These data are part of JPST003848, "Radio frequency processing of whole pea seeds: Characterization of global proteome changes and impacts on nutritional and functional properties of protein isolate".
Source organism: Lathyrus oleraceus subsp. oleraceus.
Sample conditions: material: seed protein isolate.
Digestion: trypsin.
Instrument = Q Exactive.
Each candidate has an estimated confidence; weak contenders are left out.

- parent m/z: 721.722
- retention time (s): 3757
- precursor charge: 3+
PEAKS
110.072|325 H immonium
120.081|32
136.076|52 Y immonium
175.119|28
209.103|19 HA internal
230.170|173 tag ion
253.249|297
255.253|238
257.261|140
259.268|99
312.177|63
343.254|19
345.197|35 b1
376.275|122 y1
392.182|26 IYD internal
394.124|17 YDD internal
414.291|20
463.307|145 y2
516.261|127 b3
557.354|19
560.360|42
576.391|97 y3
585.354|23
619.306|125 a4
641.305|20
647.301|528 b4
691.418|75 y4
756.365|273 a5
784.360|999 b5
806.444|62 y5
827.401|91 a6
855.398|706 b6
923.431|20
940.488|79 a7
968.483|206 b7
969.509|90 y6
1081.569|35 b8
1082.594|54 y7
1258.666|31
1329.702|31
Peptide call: [+229.1629]-DNGMHALIIYDDLSK[+229.1629]
Reliability: 0.99
Calculated mass: 2162.1447 Da
Bonds covered: 13 of 14